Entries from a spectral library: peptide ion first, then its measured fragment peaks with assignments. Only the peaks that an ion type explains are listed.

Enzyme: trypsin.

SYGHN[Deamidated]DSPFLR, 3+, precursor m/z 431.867
m/z 110.071 height 80 id imm. H; m/z 120.081 height 50 id imm. F; m/z 136.076 height 83 id imm. Y; m/z 158.093 height 6 id y1-17; m/z 175.119 height 54 id y1;
m/z 223.108 height 100 id a2; m/z 271.176 height 7 id y2-17; m/z 288.203 height 33 id y2; m/z 417.185 height 5 id a4; m/z 425.139 height 13 id internal GHN[Deamidated]D;
m/z 435.272 height 65 id y3; m/z 445.179 height 5 id b4; m/z 532.324 height 47 id y4; m/z 619.349 height 17 id y5; m/z 675.236 height 6 id b6;
m/z 734.383 height 6 id y6; m/z 744.261 height 6 id b7-18; m/z 762.273 height 5 id b7; m/z 832.388 height 5 id y7-17; m/z 849.404 height 24 id y7
Reliability: very strong, 99%

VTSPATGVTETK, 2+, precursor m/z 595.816
m/z 129.104 height 2 id y1-18; m/z 141.101 height 2 id internal PA-28; m/z 157.097 height 3 id internal GV; m/z 169.096 height 3 id internal PA; m/z 173.127 height 10 id a2;
m/z 183.112 height 16 id b2-18; m/z 185.091 height 5 id internal SP; m/z 201.122 height 10 id b2; m/z 230.148 height 2 id y2-18; m/z 231.096 height 1 id internal TE;
m/z 238.117 height 12 id internal SPA-18; m/z 248.160 height 12 id y2; m/z 256.127 height 4 id internal SPA; m/z 258.144 height 1 id internal TGV; m/z 270.144 height 23 id b3-18;
m/z 327.164 height 3 id internal PATG; m/z 332.145 height 1 id internal TET; m/z 357.175 height 2 id internal TSPA; m/z 359.193 height 4 id y3-18; m/z 377.202 height 2 id y3;
m/z 426.237 height 3 id internal PATGV; m/z 460.243 height 2 id y4-18; m/z 478.250 height 15 id y4; m/z 527.284 height 2 id internal PATGVT; m/z 577.320 height 4 id y5;
m/z 634.339 height 20 id y6; m/z 717.376 height 3 id y7-18; m/z 735.387 height 50 id y7; m/z 788.414 height 2 id y8-18; m/z 806.426 height 30 id y8;
m/z 885.467 height 7 id y9-18; m/z 903.480 height 100 id y9; m/z 972.504 height 20 id y10-18; m/z 990.511 height 78 id y10; m/z 1091.559 height 11 id y11;
m/z 1190.629 height 5 id parent
Reliability: very strong, 99%